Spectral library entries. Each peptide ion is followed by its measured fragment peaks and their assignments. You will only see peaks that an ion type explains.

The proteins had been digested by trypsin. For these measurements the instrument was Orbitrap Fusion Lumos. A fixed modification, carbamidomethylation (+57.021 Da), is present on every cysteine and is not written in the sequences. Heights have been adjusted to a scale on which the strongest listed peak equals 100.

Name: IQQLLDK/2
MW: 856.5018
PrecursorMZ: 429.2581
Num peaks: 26
101.071 13 Imm-Q
129.102 48 y1-H2O
130.086 26 y1-NH3
147.113 56 y1
214.155 21 a2
224.139 12 b2-H2O
225.124 28 b2-NH3
242.150 54 b2
244.129 13 y2-H2O
257.125 19 int(QQ)
262.140 90 y2
342.204 13 int(LLD)
352.199 17 b3-H2O
353.183 59 b3-NH3
355.235 13 int(QLL)
370.209 30 b3
375.225 69 y3
465.283 10 b4-H2O
470.262 10 int(QLLD)
488.309 52 y4
598.352 30 y5-H2O
599.344 75 y5-NH3
616.367 50 y5
726.414 61 y6-H2O
727.400 100 y6-NH3
744.424 49 y6
P(correct): 99%

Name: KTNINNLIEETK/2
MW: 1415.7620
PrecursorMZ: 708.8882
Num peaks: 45
129.102 100 y1-H2O
130.086 18 y1-NH3
147.112 32 y1
200.139 15 int(NI-CO)
212.140 12 b2-H2O
216.097 18 int(TN)
228.134 17 int(NI)
229.093 16 int(NN)
230.150 27 b2
243.134 7 int(IE)
248.160 74 y2
259.093 9 int(EE)
327.167 13 b3-NH3
329.182 8 int(TNI)
342.177 52 int(NIN)
359.193 41 y3-H2O
377.204 20 y3
429.283 22 a4
455.262 15 int(INNL)
456.221 8 int(NINN)
457.278 12 b4
488.236 28 y4-H2O
506.247 59 y4
554.294 11 b5-NH3
571.320 7 b5
619.330 45 y5
668.338 19 b6-NH3
685.364 25 b6
732.416 21 y6
770.453 20 a7
781.421 25 b7-NH3
798.448 43 b7
846.458 26 y7
894.500 11 b8-NH3
911.529 24 b8
942.490 6 y8-H2O
943.479 15 y8-NH3
960.502 71 y8
1040.580 22 b9
1073.583 28 y9
1169.617 16 b10
1170.605 15 y10-NH3
1187.633 55 y10
1270.667 10 b11
1288.672 58 y11
P(correct): 99%

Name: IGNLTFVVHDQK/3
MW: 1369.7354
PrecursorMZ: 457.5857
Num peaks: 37
129.102 12 y1-H2O
143.118 8 a2
147.113 11 y1
171.113 18 b2
172.072 47 int(GN)
187.144 6 int(LT-CO)
200.140 23 int(NL-CO)
215.140 7 int(LT)
221.129 19 int(TF-CO)
228.135 9 int(NL)
237.135 8 int(VH)
249.124 13 int(TF)
253.094 24 int(HD)
257.161 23 a3
258.145 27 y2-NH3
268.130 6 b3-NH3
275.172 22 y2
285.156 27 b3
336.203 6 int(VVH)
348.194 10 int(TFV)
352.163 20 int(VHD)
381.153 9 int(HDQ)
386.204 9 int(GNLT)
390.200 29 y3
451.230 12 int(VVHD)
480.224 6 int(VHDQ)
483.271 6 int(FVVH)
509.247 10 y4-H2O
510.236 7 y4-NH3
527.258 82 y4
626.327 73 y5
725.395 51 y6
872.462 100 y7
955.501 9 y8-H2O
973.510 91 y8
1086.594 14 y9
1257.659 7 y11
P(correct): 99%

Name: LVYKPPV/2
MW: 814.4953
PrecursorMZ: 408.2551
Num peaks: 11
136.076 3 Imm-Y
185.165 28 a2
195.113 2 int(PP)
213.160 3 b2
215.139 23 y2
292.165 2 int(YK)
312.192 100 y3
389.218 1 int(YKP)
440.286 4 y4
488.286 2 int(VYKP)
603.347 3 y5
P(correct): 95%